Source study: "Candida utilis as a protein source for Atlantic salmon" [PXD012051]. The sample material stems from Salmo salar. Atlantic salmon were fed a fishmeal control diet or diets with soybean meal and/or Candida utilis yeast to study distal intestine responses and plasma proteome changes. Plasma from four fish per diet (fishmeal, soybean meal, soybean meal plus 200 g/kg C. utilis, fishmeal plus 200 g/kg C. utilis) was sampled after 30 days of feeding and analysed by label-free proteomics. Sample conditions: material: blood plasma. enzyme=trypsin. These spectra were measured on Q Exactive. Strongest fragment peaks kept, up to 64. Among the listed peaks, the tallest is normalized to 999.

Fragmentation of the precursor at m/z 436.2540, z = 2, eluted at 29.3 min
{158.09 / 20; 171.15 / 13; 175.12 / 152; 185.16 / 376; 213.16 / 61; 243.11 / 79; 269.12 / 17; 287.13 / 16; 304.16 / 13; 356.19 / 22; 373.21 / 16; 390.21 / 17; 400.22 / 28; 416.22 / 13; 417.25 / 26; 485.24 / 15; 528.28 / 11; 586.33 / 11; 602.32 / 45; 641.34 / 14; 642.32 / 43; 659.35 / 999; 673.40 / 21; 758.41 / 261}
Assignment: IVGGQLER [0.99]
Modified residues: none
Chemical formula: C37H66N12O12
Error: +1.3 ppm
Intensity explained: 95%
Bond coverage: 6 of 7
Neutral mass: 870.493 Da
Residues whose order the peaks leave open: G4-Q5
Assignments: y6 (659.35) | a2 (185.16) | y7 (758.41) | y1 (175.12) | internal GGQ (243.11) | b2 (213.16) | y5 (602.32) | y6-NH3 (642.32) | y3-NH3 (400.22) | y3 (417.25) | internal GGQL (356.19) | y1-NH3 (158.09) | y2-NH3 (287.13) | y6-H2O (641.34) | y2 (304.16) | y4-NH3 (528.28)